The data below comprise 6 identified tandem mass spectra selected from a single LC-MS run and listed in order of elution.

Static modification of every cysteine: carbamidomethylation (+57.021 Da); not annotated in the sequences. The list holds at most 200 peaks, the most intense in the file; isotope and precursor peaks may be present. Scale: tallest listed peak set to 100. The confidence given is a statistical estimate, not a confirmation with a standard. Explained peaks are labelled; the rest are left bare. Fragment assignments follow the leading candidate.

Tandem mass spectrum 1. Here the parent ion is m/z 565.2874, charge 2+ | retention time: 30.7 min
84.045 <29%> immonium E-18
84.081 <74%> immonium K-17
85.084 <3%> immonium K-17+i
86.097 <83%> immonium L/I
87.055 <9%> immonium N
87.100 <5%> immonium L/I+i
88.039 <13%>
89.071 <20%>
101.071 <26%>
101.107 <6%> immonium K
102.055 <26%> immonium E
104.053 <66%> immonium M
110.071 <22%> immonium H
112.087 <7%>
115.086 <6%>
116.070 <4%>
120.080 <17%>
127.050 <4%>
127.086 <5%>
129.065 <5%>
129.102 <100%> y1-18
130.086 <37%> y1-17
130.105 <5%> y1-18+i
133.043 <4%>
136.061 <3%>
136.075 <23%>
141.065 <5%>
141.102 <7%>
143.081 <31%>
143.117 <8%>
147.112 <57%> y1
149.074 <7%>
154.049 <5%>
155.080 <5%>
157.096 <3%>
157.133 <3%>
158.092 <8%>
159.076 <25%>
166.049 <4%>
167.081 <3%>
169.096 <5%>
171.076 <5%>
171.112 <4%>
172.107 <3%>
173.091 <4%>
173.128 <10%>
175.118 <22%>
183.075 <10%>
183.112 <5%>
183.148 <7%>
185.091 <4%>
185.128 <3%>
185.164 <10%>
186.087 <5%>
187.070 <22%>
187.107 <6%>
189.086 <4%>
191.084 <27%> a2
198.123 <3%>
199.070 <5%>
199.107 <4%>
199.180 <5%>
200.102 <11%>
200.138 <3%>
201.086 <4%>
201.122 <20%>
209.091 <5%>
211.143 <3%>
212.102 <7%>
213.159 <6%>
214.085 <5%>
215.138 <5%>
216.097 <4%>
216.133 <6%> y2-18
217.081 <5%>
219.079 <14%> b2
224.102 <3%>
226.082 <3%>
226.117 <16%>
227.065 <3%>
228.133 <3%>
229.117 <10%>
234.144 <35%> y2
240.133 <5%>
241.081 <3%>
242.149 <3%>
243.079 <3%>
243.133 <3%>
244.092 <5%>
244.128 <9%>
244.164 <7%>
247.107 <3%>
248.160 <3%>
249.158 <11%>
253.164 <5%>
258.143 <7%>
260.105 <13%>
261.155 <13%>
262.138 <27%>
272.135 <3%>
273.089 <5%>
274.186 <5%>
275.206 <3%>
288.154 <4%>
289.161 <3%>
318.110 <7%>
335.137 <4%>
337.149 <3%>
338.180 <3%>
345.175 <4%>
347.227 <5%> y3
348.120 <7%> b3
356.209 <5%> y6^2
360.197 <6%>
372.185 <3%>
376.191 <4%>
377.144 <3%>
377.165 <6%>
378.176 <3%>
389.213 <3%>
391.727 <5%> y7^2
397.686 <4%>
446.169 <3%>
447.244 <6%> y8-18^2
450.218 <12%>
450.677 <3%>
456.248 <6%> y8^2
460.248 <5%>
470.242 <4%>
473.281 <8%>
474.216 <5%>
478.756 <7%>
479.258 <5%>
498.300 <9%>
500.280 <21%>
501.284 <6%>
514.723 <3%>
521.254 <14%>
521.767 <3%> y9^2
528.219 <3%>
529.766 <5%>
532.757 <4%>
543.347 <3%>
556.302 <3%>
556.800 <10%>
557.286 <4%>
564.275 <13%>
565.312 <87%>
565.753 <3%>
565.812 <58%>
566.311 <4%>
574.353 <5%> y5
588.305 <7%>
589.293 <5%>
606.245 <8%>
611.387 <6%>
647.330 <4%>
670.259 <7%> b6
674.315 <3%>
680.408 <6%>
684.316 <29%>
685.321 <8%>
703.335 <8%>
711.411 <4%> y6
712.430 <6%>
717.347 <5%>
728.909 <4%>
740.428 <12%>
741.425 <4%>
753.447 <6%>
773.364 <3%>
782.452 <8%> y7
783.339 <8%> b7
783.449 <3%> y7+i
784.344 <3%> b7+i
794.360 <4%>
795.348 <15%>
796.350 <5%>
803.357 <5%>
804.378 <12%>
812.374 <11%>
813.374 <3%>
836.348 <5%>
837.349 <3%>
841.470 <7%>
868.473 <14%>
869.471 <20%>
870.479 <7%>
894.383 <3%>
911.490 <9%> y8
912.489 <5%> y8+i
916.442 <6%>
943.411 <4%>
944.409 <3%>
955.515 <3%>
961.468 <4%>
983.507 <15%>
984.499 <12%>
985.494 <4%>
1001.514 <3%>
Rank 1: SMEAHNILSK
Estimated confidence: secure
Other contenders: none found
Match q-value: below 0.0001
Precursor neutral mass: 1128.560 Da

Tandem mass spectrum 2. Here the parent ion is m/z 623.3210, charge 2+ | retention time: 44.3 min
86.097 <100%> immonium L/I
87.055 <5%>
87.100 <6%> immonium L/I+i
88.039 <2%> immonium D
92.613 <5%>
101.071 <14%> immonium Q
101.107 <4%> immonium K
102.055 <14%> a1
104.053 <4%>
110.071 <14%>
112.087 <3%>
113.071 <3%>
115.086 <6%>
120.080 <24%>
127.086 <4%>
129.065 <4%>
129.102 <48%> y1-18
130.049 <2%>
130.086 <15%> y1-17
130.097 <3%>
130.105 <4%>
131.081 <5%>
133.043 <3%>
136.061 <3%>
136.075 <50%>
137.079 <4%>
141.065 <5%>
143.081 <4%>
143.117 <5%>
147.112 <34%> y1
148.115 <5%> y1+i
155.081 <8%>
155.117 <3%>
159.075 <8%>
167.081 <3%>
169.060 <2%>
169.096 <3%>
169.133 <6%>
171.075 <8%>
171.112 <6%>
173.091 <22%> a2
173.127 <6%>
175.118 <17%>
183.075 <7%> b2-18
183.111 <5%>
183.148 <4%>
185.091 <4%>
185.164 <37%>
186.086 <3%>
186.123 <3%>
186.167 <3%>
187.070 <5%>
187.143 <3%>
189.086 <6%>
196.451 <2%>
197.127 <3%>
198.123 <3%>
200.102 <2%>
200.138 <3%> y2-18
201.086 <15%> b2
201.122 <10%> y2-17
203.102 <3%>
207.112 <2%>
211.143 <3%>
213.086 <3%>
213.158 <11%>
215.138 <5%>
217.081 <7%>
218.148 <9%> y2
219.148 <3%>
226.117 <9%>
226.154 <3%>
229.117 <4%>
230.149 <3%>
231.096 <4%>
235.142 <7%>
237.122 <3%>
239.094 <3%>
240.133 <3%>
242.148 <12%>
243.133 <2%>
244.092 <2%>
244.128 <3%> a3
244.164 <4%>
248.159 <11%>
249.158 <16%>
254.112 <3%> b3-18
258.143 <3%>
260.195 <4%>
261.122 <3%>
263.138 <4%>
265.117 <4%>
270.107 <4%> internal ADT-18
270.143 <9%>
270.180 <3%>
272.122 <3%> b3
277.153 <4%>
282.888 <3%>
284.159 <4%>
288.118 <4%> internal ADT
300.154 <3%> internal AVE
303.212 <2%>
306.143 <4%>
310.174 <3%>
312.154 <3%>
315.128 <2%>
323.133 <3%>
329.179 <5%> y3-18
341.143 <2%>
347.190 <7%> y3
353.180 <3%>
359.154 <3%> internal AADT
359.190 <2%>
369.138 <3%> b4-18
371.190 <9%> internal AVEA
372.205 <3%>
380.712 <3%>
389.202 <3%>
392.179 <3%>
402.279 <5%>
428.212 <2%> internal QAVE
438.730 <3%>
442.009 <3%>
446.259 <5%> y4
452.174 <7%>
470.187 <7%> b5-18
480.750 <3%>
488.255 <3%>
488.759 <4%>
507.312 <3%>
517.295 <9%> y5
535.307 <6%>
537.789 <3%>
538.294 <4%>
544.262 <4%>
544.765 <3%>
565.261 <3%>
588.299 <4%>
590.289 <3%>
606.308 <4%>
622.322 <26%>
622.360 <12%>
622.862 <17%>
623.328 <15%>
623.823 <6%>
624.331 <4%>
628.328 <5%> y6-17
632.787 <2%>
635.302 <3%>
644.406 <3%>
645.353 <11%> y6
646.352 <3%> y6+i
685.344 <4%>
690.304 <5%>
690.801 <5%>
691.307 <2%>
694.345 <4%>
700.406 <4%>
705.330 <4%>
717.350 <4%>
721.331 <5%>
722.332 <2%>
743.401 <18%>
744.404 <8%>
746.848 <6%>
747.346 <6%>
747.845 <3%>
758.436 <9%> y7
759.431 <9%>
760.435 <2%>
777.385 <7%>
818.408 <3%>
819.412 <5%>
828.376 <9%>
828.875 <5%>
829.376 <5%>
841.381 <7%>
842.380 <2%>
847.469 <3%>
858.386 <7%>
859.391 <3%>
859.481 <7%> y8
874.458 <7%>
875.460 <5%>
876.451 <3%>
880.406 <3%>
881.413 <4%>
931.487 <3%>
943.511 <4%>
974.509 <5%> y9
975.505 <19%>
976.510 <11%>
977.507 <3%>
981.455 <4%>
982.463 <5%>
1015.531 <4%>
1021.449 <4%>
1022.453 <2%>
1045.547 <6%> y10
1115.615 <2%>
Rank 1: EAADTLQAVEAK
Estimated confidence: secure
Other contenders: none found
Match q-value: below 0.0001
Precursor neutral mass: 1244.627 Da

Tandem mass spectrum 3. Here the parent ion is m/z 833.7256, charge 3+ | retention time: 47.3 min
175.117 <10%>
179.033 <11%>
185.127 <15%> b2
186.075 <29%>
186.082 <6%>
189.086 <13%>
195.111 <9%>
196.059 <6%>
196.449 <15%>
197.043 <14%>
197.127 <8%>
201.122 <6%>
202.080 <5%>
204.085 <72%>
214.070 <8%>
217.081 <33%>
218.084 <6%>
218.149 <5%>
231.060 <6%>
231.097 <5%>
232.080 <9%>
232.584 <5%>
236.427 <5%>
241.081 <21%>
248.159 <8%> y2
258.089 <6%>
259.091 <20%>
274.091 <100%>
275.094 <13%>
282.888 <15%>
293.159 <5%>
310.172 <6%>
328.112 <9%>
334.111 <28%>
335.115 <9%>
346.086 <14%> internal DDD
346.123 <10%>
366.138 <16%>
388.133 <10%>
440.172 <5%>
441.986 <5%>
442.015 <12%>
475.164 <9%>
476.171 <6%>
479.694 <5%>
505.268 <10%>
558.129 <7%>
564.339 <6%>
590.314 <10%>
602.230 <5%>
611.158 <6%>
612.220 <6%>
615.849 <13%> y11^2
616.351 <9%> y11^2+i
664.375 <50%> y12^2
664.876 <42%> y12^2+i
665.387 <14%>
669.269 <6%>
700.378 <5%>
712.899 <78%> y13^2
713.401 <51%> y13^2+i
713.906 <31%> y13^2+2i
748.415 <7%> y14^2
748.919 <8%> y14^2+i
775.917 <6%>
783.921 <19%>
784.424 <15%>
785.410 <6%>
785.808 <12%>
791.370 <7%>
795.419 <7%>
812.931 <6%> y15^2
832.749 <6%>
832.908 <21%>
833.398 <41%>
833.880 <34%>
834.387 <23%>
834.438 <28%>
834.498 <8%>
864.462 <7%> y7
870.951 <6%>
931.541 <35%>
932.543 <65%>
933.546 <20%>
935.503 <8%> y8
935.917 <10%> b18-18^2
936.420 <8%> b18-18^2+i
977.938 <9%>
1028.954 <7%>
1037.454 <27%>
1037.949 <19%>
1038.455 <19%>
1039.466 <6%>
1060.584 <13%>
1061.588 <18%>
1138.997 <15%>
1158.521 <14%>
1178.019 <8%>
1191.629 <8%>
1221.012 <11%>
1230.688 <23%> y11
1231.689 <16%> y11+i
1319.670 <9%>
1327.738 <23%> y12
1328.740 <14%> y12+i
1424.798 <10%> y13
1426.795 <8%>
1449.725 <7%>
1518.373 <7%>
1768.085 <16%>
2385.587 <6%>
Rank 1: AIDDDDDDEAPPPVVAPRPEHTK
Estimated confidence: probable
Other contenders: none found
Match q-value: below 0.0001
Precursor neutral mass: 2498.155 Da

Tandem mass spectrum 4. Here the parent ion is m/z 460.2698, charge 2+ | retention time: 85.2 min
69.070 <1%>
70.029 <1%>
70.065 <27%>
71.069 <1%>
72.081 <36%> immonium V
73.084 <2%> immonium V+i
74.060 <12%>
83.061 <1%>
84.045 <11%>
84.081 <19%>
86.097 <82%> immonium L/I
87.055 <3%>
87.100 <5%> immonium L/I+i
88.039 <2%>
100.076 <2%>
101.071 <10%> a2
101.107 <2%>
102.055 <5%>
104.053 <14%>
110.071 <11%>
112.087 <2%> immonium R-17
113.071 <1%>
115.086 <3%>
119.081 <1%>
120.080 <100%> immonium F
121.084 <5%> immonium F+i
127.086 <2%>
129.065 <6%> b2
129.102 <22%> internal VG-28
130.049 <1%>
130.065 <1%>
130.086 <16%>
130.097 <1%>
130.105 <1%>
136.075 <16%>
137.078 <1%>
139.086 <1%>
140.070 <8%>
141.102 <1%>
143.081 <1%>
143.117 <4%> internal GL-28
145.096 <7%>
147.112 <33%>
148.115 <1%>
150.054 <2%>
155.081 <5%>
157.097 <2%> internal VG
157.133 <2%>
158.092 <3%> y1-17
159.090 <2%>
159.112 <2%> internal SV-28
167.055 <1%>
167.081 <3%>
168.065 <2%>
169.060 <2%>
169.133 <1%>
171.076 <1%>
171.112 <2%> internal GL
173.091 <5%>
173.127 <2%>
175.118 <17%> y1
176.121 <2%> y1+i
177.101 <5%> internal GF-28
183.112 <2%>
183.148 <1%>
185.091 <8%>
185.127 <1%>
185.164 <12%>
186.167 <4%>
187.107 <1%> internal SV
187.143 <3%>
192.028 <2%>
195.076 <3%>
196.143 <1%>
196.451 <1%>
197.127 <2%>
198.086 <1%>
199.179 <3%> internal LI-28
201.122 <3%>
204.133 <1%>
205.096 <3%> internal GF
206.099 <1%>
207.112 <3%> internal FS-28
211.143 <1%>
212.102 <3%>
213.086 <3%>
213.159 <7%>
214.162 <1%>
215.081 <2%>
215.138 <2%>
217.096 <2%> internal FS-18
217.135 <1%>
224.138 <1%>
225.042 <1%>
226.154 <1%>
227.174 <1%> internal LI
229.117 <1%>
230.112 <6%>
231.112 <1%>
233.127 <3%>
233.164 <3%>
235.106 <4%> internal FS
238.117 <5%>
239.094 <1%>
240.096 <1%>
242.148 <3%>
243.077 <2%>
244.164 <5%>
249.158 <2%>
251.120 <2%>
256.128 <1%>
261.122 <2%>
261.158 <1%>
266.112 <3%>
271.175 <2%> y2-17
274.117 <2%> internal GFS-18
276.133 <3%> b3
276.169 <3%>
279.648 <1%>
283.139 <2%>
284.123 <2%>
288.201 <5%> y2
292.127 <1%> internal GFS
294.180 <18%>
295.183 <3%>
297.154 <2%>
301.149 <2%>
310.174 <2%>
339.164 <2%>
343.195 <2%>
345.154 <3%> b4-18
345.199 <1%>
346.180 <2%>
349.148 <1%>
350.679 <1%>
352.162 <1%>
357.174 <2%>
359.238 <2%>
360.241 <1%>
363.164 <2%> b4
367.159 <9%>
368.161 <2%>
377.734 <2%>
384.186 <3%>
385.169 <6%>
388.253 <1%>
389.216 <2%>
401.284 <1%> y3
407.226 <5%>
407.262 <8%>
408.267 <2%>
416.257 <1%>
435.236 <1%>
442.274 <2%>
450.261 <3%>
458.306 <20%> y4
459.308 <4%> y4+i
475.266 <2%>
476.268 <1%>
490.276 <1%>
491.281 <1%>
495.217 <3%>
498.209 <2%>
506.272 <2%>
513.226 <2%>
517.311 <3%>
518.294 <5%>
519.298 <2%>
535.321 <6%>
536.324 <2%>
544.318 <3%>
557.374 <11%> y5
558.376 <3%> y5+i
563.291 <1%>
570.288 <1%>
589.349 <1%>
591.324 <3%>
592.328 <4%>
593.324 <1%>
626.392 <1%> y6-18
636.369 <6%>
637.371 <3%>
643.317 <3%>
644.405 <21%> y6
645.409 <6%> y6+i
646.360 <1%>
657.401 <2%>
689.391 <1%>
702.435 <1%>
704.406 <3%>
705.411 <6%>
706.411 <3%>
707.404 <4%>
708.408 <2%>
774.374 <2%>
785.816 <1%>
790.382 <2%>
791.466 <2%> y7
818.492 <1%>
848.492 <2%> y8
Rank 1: AGFSVGLIR
Estimated confidence: secure
Other contenders: none found
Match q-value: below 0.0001
Precursor neutral mass: 918.525 Da

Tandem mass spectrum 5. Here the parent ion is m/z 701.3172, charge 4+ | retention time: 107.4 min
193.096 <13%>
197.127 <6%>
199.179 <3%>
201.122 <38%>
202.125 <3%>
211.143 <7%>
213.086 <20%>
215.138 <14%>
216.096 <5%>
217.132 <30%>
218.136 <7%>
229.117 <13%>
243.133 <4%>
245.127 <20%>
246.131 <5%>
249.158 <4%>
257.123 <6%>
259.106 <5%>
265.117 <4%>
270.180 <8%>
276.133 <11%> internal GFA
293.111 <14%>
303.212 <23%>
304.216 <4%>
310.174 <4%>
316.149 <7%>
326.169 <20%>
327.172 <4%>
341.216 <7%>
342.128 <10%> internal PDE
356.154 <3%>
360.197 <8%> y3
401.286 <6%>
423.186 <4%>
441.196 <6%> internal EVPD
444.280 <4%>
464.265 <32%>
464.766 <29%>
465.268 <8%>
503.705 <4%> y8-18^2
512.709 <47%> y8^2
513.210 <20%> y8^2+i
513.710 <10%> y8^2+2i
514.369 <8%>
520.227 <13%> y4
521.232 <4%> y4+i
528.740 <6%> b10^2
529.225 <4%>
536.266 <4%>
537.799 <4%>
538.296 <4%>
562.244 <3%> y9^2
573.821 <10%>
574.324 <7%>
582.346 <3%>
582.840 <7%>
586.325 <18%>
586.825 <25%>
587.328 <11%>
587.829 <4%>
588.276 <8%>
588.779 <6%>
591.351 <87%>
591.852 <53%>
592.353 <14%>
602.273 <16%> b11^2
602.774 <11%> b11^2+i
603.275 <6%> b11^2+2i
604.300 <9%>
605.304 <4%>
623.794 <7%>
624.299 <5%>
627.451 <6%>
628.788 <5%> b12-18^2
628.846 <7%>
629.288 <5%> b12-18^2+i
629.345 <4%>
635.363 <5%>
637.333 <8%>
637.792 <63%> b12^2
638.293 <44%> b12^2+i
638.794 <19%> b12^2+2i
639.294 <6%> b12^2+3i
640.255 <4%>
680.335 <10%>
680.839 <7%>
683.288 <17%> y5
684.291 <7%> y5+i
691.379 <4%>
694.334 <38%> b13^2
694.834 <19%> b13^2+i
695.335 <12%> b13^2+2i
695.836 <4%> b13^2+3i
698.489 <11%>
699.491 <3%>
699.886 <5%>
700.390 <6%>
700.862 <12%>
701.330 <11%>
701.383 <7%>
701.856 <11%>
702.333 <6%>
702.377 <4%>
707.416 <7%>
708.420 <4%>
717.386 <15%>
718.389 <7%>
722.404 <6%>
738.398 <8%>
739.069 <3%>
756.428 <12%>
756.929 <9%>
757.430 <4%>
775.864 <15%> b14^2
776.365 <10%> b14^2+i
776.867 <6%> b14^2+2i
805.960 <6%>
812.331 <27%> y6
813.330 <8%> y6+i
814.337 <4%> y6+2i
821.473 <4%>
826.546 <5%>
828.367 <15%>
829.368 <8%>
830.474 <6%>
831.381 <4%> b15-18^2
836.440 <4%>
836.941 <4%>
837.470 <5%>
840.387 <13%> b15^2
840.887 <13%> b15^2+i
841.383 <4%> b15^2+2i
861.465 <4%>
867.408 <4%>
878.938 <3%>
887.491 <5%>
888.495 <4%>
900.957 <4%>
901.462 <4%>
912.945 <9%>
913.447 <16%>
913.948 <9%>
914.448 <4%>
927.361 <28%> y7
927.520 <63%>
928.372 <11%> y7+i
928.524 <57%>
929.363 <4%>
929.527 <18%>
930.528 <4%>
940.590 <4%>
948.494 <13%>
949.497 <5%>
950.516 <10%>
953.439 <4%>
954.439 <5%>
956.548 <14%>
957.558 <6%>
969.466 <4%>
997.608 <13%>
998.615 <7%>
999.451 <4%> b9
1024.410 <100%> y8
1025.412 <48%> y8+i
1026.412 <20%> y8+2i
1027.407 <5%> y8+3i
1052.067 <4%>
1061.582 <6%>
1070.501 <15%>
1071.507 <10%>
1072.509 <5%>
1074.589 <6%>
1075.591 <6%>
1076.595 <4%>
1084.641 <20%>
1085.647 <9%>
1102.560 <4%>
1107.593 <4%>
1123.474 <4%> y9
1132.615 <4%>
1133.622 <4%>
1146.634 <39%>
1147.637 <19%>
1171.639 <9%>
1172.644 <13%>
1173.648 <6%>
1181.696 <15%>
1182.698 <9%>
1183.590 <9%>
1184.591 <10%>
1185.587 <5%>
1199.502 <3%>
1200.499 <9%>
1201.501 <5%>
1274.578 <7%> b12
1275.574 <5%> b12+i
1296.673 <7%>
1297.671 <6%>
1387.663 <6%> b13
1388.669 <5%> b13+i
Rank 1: KTGEDMHTVGFAIYEVPDEYCGQR
Estimated confidence: secure
Other contenders: none found
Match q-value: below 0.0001
Precursor neutral mass: 2801.240 Da
Probably mixed in: DLPFPIIADDKR (2+), giving 229.117 -> b2, 303.212 -> y2, 326.169 -> b3, 604.300 -> y5, 717.386 -> y6, 830.474 -> y7, 927.520 -> y8, 1074.589 -> y9, 1171.639 -> y10

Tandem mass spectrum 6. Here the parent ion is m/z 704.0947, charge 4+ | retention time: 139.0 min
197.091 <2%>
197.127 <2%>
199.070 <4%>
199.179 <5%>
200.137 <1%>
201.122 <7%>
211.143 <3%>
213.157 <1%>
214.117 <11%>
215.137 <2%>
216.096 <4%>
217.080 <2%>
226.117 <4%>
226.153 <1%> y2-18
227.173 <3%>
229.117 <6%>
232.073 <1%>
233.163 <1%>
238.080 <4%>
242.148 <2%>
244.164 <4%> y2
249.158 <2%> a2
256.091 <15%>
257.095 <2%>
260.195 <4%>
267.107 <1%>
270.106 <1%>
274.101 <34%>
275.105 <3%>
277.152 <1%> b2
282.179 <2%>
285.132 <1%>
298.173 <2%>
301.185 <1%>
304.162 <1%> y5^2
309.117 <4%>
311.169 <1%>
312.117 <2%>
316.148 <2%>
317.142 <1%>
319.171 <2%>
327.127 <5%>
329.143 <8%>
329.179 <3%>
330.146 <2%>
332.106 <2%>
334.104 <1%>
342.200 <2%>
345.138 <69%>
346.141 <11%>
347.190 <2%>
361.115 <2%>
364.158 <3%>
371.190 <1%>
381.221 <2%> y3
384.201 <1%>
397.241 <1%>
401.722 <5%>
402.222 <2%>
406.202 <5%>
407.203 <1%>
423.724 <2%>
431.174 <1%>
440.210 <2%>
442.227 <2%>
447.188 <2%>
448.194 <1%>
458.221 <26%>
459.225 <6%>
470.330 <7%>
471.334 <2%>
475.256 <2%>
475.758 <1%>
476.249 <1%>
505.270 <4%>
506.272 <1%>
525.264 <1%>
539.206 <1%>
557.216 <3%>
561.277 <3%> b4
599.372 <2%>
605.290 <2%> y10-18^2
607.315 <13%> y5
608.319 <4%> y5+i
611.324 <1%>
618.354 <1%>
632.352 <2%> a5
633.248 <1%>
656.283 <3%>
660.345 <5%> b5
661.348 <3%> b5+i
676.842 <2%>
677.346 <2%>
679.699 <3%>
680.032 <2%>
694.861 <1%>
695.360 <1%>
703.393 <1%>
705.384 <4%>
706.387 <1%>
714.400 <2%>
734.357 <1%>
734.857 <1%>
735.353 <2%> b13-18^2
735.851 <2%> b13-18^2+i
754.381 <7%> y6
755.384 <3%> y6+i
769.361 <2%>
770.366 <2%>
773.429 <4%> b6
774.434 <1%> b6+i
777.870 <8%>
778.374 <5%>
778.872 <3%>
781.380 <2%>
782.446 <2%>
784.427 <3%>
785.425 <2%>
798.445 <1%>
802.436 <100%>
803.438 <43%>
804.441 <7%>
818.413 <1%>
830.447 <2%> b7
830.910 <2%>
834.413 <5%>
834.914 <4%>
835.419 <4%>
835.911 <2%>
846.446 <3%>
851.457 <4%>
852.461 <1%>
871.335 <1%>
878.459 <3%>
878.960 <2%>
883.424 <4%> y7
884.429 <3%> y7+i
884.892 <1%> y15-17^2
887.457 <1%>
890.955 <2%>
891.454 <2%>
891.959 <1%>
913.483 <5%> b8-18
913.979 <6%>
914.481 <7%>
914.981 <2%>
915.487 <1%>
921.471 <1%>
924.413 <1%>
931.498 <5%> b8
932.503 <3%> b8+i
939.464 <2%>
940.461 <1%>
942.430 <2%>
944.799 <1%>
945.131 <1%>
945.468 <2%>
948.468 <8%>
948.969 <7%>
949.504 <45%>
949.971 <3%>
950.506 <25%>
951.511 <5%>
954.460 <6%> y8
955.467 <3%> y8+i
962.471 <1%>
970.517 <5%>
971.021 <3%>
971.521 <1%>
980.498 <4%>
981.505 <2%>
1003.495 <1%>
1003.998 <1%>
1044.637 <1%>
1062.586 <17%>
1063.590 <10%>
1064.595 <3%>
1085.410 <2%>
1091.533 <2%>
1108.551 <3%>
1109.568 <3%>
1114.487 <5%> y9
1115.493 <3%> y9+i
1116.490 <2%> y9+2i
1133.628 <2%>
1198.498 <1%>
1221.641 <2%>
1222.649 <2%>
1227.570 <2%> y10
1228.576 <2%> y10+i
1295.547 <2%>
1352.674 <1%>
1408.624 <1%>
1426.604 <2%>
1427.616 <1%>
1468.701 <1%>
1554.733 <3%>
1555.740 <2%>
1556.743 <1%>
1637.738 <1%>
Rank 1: LYFHVLGTPQSEDVLCAEFPEHPK
Estimated confidence: probable
Other contenders: none found
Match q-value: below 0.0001
Precursor neutral mass: 2812.350 Da

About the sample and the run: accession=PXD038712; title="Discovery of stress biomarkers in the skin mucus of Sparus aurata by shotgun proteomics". Species sampled: Sparus aurata. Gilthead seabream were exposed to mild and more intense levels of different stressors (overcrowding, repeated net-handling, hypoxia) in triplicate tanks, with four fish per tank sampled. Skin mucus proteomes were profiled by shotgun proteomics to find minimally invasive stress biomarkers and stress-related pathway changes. Recorded for this sample: material: skin mucus; treatment: hypoxia. Proteolytic enzyme: trypsin. These spectra were measured on Q Exactive.